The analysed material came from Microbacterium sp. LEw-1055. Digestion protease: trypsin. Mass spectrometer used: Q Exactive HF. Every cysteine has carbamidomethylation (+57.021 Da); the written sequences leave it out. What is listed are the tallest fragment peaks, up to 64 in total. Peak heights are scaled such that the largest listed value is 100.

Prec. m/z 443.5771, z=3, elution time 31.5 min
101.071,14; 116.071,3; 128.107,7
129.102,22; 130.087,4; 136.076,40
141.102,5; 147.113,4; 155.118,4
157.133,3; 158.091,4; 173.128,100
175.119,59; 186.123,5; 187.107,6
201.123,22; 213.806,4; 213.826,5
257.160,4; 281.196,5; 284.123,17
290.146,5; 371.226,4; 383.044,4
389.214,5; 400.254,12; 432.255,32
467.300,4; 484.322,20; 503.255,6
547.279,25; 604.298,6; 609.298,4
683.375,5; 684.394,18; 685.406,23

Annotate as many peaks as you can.
y1 +R at 175.119, y4 +GTV at 432.255, y5 +D at 547.279, b2 +GK at 186.123, b4 +LT at 400.254, b7 +PAD at 683.375, y1-NH3 at 158.091, y2-NH3 at 257.160, b3-H2O at 281.196, b3-H2O++ at 141.102, internal-PAD at 284.123

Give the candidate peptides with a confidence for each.
GKLTPADVDGTVR
Probability: 99%

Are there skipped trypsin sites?
1 missed: after K2.

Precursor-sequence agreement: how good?
Calc. m/z 443.5771, error -0.1 ppm.